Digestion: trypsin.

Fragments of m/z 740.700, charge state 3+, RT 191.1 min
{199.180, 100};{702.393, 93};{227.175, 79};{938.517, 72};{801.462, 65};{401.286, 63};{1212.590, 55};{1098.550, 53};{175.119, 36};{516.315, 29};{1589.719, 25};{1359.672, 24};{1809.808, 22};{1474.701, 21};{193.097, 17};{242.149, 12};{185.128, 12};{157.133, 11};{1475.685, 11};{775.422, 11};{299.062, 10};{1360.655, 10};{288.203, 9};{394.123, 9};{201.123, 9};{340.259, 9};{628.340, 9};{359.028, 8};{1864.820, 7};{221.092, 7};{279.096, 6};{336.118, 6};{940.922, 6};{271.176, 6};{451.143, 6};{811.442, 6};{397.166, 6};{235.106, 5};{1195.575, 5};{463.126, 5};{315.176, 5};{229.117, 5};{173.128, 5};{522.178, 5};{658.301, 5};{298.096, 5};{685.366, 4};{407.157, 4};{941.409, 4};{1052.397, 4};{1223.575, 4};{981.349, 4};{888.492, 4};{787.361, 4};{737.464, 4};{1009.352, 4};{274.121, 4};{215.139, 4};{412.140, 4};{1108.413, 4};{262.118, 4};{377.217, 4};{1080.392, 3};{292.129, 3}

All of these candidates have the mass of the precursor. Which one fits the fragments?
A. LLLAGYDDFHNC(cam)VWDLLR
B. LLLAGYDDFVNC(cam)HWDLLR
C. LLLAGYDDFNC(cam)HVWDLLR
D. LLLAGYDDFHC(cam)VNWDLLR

Choice C (LLLAGYDDFNC(cam)HVWDLLR). The number of matched b and y ions is 14 for A, 13 for B, 16 for C and 13 for D.

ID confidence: confident, 99%
Marked peaks:
  175.119 y1
  288.203 y2
  401.286 y3
  516.315 y4
  702.393 y5
  801.462 y6
  938.517 y7
  1098.550 y8
  1212.590 y9
  1359.672 y10
  1474.701 y11
  1589.719 y12
  1809.808 y14
  940.922 y15++
  227.175 b2
  340.259 b3
  271.176 y2-NH3
  685.366 y5-NH3
  1195.575 y9-NH3
  199.180 a2
  157.133 internal-LA-CO
  185.128 internal-LA
  193.097 internal-GY-CO
  201.123 internal-DL-CO
  221.092 internal-GY
  229.117 internal-DL
  242.149 internal-LAG
  262.118 internal-FN
  279.096 internal-YD
  292.129 internal-AGY
  298.096 internal-C(cam)H
  336.118 internal-GYD
  394.123 internal-YDD
  397.166 internal-C(cam)HV
  407.157 internal-AGYD
  412.140 internal-NC(cam)H
  451.143 internal-GYDD